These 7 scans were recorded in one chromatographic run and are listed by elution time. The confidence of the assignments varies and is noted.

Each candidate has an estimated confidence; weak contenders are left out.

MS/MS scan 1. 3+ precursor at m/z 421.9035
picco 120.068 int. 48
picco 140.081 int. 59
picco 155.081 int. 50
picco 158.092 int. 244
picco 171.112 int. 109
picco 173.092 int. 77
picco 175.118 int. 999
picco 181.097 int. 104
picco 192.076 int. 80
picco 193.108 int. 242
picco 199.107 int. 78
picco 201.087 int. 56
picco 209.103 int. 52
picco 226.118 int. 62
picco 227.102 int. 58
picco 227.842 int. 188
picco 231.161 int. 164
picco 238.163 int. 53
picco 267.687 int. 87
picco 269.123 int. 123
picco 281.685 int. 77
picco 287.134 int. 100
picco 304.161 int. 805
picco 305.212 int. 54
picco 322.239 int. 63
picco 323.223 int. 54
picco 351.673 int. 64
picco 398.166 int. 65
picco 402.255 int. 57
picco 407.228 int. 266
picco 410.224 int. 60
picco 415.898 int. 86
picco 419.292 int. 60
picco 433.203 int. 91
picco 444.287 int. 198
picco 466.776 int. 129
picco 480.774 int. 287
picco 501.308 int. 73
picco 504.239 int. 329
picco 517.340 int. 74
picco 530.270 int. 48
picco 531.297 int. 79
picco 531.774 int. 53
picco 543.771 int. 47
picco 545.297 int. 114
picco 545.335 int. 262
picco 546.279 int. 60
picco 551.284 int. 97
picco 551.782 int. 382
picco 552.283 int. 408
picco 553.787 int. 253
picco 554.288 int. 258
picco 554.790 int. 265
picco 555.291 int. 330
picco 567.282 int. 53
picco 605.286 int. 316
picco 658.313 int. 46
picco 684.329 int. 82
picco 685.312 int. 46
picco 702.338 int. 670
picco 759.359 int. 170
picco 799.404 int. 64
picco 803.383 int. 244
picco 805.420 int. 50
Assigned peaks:
- 175.12: y1 +R
- 304.16: y2 +E
- 433.20: y3 +E
- 504.24: y4 +A
- 605.29: y5 +T
- 702.34: y6 +P
- 351.67: y6++
- 803.38: y7 +T
- 231.16: b1++ +[+304.2071]-R
- 281.69: b2++ +T
- 480.77: b6++
- 545.30: b7++ +E
- 158.09: y1-NH3
- 287.13: y2-NH3
- 684.33: y6-H2O
- 685.31: y6-NH3
- 545.34: b2-NH3
- 415.90: prec-H2O+++
- 155.08: internal-TA-H2O
- 171.11: internal-TP-CO
- 173.09: internal-TA
- 181.10: internal-TP-H2O
- 199.11: internal-TP
- 201.09: internal-AE
- 305.21: tag ion
ID: [+304.2071]-RTPTAEER (99%)
Calculated mass: 1262.6904 Da; Precursor error: -1.3 ppm; Explained intensity: 53%; From protein: Alpha-ketoglutarate-dependent dioxygenase FTO (FTO, Q9C0B1); Residues: 3-10

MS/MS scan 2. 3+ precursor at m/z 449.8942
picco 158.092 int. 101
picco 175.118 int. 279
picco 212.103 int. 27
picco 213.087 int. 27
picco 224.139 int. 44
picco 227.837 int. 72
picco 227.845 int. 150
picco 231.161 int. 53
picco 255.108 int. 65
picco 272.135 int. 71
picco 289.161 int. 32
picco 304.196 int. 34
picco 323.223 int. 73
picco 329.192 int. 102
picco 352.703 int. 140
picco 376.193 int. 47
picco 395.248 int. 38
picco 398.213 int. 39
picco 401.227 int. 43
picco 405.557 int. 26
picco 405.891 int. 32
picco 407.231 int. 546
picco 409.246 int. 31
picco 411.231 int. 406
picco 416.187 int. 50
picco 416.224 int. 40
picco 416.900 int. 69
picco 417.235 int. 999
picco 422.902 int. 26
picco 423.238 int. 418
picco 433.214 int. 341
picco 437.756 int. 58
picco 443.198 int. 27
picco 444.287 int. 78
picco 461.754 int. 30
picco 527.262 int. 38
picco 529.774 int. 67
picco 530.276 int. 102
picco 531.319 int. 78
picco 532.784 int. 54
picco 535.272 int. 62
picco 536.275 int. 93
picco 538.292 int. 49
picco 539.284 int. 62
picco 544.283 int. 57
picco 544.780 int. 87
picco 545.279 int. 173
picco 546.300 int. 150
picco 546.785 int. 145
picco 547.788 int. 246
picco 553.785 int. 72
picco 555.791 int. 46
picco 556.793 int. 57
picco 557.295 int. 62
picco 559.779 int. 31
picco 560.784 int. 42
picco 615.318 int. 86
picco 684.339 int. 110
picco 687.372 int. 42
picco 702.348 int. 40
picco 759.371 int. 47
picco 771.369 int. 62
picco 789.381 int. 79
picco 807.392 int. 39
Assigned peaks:
- 175.12: y1 +R
- 289.16: y2 +N
- 376.19: y3 +S
- 433.21: y4 +G
- 546.30: y5 +L
- 231.16: b1++ +[+304.2071]-R
- 158.09: y1-NH3
- 272.14: y2-NH3
- 416.19: y4-NH3
- 615.32: y6-H3PO4
- 702.35: y7-H3PO4
- 789.38: y8-H3PO4
- 531.32: b2-NH3
- 352.70: b4-H3PO4++
- 409.25: b5-H3PO4++
- 437.76: b6-H3PO4++
- 538.29: b8-H3PO4++
- 417.24: prec-H3PO4+++
ID: [+304.2071]-RSSS[+79.9663]LGSNR (90%); else [+304.2071]-RSS[+79.9663]SLGSNR (10%)
Calculated mass: 1346.6628 Da; Precursor error: -1.5 ppm; Explained intensity: 39%; From protein: Zinc finger CCCH domain-containing protein 13 (ZC3H13, Q5T200); Residues: 1188-1196

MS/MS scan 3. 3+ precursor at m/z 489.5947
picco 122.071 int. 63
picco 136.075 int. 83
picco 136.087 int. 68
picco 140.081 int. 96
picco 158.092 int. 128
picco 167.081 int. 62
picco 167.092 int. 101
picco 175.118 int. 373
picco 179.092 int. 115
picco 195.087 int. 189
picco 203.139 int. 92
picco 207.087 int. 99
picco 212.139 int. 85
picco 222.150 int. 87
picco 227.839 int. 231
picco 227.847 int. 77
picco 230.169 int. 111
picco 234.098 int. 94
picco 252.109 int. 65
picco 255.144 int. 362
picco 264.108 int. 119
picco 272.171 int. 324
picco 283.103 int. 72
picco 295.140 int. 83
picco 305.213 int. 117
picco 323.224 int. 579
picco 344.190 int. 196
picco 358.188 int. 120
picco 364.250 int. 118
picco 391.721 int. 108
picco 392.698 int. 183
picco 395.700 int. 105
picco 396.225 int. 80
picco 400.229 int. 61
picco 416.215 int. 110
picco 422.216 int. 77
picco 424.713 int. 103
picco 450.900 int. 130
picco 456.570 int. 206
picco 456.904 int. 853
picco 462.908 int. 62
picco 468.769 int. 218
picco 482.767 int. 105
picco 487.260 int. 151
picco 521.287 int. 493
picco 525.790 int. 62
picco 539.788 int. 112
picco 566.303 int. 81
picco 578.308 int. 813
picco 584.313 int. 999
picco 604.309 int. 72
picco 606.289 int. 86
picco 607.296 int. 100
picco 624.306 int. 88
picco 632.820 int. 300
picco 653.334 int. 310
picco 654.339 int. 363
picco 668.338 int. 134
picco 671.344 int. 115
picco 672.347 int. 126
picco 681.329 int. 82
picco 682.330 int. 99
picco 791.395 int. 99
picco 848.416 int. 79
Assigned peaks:
- 203.14: y2 +AI
- 482.77: b6++
- 539.79: b7++ +N
- 604.31: b8++ +E
- 632.82: b9++ +G
- 668.34: b10++ +A
- 624.31: b9-NH3++
- 305.21: tag ion
ID: [+304.2071]-ANHSLHNEGAI (90%)
Calculated mass: 1465.7598 Da; Precursor error: +1.7 ppm; Explained intensity: 9%; From protein: Metal transporter CNNM2 (CNNM2, Q9H8M5); Residues: 865-875

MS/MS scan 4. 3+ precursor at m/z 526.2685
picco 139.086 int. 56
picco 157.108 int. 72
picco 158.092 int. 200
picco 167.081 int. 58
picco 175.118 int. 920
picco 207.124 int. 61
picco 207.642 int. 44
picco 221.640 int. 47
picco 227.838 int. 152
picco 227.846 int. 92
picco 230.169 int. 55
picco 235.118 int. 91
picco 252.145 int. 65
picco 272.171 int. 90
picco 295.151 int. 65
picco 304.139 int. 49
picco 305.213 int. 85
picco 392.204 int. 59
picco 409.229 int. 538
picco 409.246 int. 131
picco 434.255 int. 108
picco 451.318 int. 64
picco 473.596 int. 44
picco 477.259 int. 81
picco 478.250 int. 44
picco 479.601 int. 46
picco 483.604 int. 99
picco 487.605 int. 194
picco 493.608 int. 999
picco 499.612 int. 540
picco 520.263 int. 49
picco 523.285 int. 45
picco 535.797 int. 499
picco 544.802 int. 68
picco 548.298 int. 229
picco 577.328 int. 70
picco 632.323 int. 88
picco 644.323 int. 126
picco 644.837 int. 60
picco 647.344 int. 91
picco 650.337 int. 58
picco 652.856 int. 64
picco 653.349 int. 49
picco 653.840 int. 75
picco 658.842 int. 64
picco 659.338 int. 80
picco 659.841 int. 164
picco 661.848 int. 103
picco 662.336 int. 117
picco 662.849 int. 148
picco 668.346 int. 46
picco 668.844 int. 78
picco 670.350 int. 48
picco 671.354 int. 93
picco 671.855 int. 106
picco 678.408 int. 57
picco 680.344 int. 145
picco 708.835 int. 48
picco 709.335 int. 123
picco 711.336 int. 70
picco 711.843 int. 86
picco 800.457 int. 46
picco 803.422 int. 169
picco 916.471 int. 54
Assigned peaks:
- 175.12: y1 +R
- 409.23: y3 +PH
- 434.26: b1 +[+304.2071]-E
- 548.30: b2 +N
- 409.25: b4++ +LR
- 157.11: y1-H2O
- 158.09: y1-NH3
- 295.15: y2-NH3
- 392.20: y3-NH3
- 478.25: y4-H3PO4
- 662.34: y6-H3PO4
- 523.29: y9-H3PO4++
- 800.46: b4-NH3
- 535.80: b7-H3PO4++
- 652.86: b9-H3PO4++
- 493.61: prec-H3PO4+++
- 520.26: prec-H2O+++
- 207.12: internal-PH-CO
- 235.12: internal-PH
- 305.21: tag ion
ID: [+304.2071]-ENLRPSS[+79.9663]PHR (98%)
Calculated mass: 1575.7843 Da; Precursor error: -0.4 ppm; Explained intensity: 52%; From protein: TRIO and F-actin-binding protein (TRIOBP, Q9H2D6); Residues: 876-885

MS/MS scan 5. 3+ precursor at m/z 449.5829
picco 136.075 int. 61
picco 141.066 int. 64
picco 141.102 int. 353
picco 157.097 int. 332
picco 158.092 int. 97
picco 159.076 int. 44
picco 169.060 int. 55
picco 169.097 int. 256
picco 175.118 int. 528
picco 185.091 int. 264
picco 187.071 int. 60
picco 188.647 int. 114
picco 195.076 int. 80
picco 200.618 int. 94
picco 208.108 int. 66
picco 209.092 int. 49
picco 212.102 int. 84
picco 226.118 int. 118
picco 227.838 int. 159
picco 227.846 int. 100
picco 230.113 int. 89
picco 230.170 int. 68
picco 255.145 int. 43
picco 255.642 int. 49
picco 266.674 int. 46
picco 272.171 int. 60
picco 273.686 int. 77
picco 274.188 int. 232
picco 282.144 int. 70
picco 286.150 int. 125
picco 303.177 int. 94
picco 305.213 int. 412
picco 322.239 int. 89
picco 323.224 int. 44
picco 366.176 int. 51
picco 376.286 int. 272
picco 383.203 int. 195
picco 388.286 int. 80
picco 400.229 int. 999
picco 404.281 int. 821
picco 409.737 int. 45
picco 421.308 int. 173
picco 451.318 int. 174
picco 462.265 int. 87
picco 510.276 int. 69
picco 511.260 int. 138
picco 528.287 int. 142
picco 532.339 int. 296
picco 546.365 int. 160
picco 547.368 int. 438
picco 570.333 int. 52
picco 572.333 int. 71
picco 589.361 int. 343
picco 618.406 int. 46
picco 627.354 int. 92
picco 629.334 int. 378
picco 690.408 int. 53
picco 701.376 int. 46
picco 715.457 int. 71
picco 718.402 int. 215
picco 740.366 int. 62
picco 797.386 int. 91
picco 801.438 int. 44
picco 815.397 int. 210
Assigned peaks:
- 175.12: y1 +R
- 303.18: y2 +Q
- 400.23: y3 +P
- 200.62: y3++
- 528.29: y4 +Q
- 629.33: y5 +T
- 815.40: y7 +GE
- 404.28: b1 +[+304.2071]-V
- 532.34: b2 +Q
- 589.36: b3 +G
- 718.40: b4 +E
- 158.09: y1-NH3
- 286.15: y2-NH3
- 383.20: y3-NH3
- 510.28: y4-H2O
- 511.26: y4-NH3
- 740.37: y6-H2O
- 797.39: y7-H2O
- 572.33: b3-NH3
- 701.38: b4-NH3
- 801.44: b5-H2O
- 376.29: a1
- 690.41: a4
- 159.08: internal-GE-CO
- 169.06: internal-GE-H2O
- 187.07: internal-GE
- 212.10: internal-TQ-H2O
- 226.12: internal-QP
- 230.11: internal-TQ
- 305.21: tag ion
ID: [+304.2071]-VQGETQPQR (99%)
Calculated mass: 1345.7275 Da; Precursor error: -0.4 ppm; Explained intensity: 60%; From protein: Mediator of DNA damage checkpoint protein 1 (MDC1, Q14676); Residues: 153-161

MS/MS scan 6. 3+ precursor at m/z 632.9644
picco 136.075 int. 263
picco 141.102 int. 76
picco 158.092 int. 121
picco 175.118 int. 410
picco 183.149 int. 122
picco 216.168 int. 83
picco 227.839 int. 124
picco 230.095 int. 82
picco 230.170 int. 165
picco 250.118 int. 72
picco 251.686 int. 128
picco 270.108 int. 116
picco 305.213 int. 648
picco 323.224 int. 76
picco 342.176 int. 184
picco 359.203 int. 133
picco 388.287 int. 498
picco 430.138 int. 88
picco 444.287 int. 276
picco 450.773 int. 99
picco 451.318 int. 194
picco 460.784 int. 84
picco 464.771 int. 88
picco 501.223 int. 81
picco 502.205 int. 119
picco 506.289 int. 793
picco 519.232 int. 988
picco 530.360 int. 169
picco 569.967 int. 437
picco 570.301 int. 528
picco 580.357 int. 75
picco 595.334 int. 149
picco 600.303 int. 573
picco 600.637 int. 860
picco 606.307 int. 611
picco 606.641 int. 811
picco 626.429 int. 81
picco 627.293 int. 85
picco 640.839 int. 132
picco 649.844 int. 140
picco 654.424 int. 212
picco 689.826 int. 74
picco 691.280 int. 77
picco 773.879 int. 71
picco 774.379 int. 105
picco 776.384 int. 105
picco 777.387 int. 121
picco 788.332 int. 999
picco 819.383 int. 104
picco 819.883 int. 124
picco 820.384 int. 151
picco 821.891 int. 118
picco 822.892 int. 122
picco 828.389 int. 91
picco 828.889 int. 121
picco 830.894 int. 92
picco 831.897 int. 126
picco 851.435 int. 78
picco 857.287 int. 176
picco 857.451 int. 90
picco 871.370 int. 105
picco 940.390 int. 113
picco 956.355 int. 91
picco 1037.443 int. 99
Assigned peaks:
- 175.12: y1 +R
- 359.20: y3 +PS
- 519.23: y4 +C[+57.0215]
- 691.28: y6 +GD
- 788.33: y7 +P
- 464.77: b5++
- 689.83: b9++
- 158.09: y1-NH3
- 342.18: y3-NH3
- 501.22: y4-H2O
- 502.21: y4-NH3
- 871.37: y8-H3PO4
- 654.42: b3-NH3
- 506.29: b6-H3PO4++
- 640.84: b9-H3PO4++
- 600.30: prec-H3PO4+++
- 270.11: internal-PGD
- 430.14: internal-PGDC[+57.0215]
- 305.21: tag ion
- 600.64: prec-H3PO4+++ M+1
ID: [+304.2071]-RPLPC[+57.0215]T[+79.9663]PGDC[+57.0215]PSR (99%)
Calculated mass: 1895.8708 Da; Precursor error: +0.3 ppm; Explained intensity: 47%; From protein: E3 ubiquitin-protein ligase CBL (CBL, P22681); Residues: 563-575

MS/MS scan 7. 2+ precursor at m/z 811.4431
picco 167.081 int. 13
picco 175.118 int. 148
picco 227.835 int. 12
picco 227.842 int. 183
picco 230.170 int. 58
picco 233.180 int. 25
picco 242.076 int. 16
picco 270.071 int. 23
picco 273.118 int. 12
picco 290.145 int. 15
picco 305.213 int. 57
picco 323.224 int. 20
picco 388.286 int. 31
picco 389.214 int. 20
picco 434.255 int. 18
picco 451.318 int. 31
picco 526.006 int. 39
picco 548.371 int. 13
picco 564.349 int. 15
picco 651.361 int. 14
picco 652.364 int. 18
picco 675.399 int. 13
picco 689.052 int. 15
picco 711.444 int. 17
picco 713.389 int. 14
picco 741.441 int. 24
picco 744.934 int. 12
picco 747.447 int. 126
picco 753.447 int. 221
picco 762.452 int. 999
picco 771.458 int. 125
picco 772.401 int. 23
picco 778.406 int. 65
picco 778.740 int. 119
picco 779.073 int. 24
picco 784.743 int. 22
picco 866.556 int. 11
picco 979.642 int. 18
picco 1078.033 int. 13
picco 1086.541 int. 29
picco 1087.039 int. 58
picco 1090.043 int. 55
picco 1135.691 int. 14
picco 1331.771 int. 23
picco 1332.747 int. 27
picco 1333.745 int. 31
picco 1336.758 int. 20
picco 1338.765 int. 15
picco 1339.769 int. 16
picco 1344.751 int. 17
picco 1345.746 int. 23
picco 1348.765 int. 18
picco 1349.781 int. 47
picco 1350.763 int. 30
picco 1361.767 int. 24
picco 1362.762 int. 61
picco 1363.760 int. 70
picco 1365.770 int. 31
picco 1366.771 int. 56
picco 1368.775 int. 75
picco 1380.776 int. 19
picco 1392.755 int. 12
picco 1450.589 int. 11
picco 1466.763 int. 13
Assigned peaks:
- 175.12: y1 +R
- 290.15: y2 +D
- 389.21: y3 +V
- 434.26: b1 +[+304.2071]-E
- 866.56: b2 +K[+304.2071]
- 979.64: b3 +L
- 1332.75: b6 +S[+79.9663]SV
- 273.12: y2-NH3
- 1135.69: b5-H3PO4
- 1349.78: b7-H3PO4
- 675.40: b7-H3PO4++
- 762.45: prec-H3PO4++
- 713.39: internal-K[+304.2071]LS[+79.9663]
- 305.21: tag ion
- 1333.75: b6 M+1
ID: [+304.2071]-EK[+304.2071]LS[+79.9663]SVDR (55%); else [+304.2071]-EK[+304.2071]LSS[+79.9663]VDR (40%)
From protein: Scaffold attachment factor B2 (SAFB2, Q14151); Residues: 503-510

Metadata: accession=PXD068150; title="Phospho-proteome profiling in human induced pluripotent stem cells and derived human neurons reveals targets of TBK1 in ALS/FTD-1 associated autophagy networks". Material from Homo sapiens was analysed. Sample details: method: TMTpro 18-plex, Orbitrap HCD MS2. The sample was digested using trypsin. The experiment used HCD for fragmentation.